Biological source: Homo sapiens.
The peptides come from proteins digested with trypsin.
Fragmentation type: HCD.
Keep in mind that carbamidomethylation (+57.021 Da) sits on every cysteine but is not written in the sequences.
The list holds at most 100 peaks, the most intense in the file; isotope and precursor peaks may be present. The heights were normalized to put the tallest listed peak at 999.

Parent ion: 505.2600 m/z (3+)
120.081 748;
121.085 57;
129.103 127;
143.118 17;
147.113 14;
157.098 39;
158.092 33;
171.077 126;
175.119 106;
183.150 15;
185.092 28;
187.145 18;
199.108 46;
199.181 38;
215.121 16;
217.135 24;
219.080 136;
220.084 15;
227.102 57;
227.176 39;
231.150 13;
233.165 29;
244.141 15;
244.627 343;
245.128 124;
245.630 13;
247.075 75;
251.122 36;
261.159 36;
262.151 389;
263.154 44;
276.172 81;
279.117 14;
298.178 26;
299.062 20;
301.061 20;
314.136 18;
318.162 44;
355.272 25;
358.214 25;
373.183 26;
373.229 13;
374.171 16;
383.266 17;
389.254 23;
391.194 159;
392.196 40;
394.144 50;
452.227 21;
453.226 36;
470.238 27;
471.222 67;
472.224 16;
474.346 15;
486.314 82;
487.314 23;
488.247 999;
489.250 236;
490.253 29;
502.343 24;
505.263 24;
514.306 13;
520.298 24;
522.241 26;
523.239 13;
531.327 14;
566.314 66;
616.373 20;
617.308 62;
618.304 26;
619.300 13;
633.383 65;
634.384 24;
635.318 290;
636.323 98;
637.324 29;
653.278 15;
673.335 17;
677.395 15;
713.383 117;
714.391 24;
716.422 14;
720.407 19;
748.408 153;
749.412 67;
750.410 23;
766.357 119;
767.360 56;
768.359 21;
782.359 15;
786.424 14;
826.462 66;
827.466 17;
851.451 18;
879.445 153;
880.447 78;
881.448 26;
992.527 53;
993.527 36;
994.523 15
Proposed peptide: DMFKLLMFPESR
Posterior probability: 99%
Close rivals: none
Modifications: none
Calculated monoisotopic mass: 1512.7469 Da
Mass error: +7.4 ppm
Explained intensity: 82%
Bond coverage: 10 of 11
Protein match: Exocyst complex component 8 (EXOC8, Q8IYI6)
Protein positions: 249-260
Taxon: Homo sapiens
Neutral mass: 1512.758 Da
Ion assignments:
488.247  y4
120.081  imm(F)
262.151  y2
244.627  y4++
635.318  b5
489.250  int LMFP
391.194  y3
748.408  b6
879.445  b7
219.080  a2
245.128  int FP
766.357  y6
175.119  y1
636.323  b5 13C
486.314  int KLLM
276.172  int FK
880.447  b7 13C
247.075  b2
471.222  y4-NH3
749.412  b6 13C
617.308  b5-H2O
227.102  int PE
121.085  imm(F) 13C
767.360  y6 13C
992.527  y8
394.144  b3
199.108  int PE-CO
263.154  y2 13C
318.162  b5++
392.196  y3 13C
227.176  int LL
199.181  int LL-CO
251.122  int MF-CO
993.527  y8 13C
158.092  y1-NH3
490.253  int LMFP 13C
637.324  b5 13C2
470.238  y4-H2O
373.183  y3-H2O
522.241  b4
881.448  b7 13C2
355.272  int KLL
358.214  int LLM
217.135  int FP-CO
502.343  int FKLL
520.298  int MFKL
750.410  b6 13C2
487.314  int KLLM 13C
389.254  int FKL
768.359  y6 13C2
314.136  int PES
851.451  a7
472.224  y4-NH3 13C
374.171  y3-NH3
994.523  y8 13C2
244.141  y2-H2O
220.084  a2 13C
279.117  int MF
523.239  b4 13C